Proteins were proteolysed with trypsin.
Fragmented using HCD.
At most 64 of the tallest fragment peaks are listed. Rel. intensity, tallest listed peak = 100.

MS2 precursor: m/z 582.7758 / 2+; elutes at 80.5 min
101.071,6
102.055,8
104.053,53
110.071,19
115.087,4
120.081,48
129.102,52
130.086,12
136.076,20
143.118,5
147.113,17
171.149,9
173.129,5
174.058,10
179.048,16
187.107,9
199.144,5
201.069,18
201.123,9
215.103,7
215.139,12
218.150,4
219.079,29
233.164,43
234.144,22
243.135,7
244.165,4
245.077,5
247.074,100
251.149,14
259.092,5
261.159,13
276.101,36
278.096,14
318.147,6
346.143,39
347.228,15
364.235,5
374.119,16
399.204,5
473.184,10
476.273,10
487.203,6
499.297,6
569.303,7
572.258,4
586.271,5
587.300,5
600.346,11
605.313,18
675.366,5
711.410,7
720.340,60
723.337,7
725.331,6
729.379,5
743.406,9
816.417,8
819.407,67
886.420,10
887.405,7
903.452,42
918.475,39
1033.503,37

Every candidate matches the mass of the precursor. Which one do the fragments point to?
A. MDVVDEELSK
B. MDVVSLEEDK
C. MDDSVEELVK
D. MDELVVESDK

Selected: A, MDVVDEELSK. How many b and y ions match? 11 for A, 7 for B, 4 for C and 4 for D.

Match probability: 0.99
Peak identities:
m/z 247.074: b2
m/z 819.407: y7
m/z 720.340: y6
m/z 104.053: immonium M
m/z 129.102: y1-H2O
m/z 918.475: y8
m/z 346.143: b3
m/z 1033.503: y9
m/z 219.079: a2
m/z 234.144: y2
m/z 605.313: y5
m/z 147.113: y1
m/z 374.119: int(DEE)
m/z 347.228: y3
m/z 130.086: y1-NH3
m/z 215.139: int(EL-CO)
m/z 476.273: y4
m/z 473.184: int(VDEE)
m/z 187.107: int(DV-CO)
m/z 171.149: int(VV-CO)
m/z 201.123: int(LS)
m/z 102.055: immonium E
m/z 243.135: int(EL)
m/z 215.103: int(DV)
m/z 318.147: a3
m/z 487.203: int(DEEL)
m/z 245.077: int(DE)
m/z 199.144: int(VV)
m/z 587.300: y5-H2O
m/z 173.129: int(LS-CO)
m/z 259.092: int(EE)